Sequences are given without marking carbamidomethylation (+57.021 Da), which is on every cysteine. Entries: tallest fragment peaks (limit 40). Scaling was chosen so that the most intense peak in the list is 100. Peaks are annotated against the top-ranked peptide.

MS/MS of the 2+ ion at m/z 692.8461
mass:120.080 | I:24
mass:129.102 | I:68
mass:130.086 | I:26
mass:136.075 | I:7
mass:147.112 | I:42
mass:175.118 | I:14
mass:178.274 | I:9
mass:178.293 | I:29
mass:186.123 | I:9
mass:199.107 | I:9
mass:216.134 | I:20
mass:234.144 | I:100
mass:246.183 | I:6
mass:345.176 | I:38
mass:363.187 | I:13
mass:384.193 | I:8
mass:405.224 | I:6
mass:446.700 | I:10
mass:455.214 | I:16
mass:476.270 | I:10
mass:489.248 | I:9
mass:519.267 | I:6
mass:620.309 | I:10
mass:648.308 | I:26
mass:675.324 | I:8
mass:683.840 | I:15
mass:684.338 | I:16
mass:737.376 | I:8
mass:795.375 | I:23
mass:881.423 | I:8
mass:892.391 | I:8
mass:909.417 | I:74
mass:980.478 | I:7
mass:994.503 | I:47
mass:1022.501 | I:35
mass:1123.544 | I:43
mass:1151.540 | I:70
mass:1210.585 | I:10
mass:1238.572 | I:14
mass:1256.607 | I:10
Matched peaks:
- 147.112: y1
- 234.144: y2
- 363.187: y3
- 476.270: y4
- 737.376: y6
- 405.224: b3
- 519.267: b4
- 648.308: b5
- 795.375: b6
- 909.417: b7
- 455.214: b7^2
- 1022.501: b8
- 1151.540: b9
- 1238.572: b10
- 129.102: y1-H2O
- 130.086: y1-NH3
- 216.134: y2-H2O
- 345.176: y3-H2O
- 892.391: b7-NH3
- 446.700: b7-NH3^2
- 620.309: a5
- 881.423: a7
- 994.503: a8
- 1123.544: a9
- 1210.585: a10
- 683.840: p-H2O^2
- 684.338: p-NH3^2
- 120.080: immonium F
Candidates, best first:
1) FTRNEFNLESK (0.99)
Mods: none
Molecular formula: C61H93N17O20
Monoisotopic mass: 1383.6783 Da
Share of listed intensity explained: 86%
Cleavages seen: 8 of 10
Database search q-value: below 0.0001
Neutral mass: 1383.678 Da

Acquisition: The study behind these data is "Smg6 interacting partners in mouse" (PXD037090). The sample comes from Mus musculus. Conditions of this sample: material: chromatoid body from testis; genotype: control (Smg6 floxed, Ngn3-Cre negative); extract: DDX4 immunoprecipitation (chromatoid body isolation). Digestion protease: trypsin. Spectra were recorded on LTQ Orbitrap Elite using HCD fragmentation.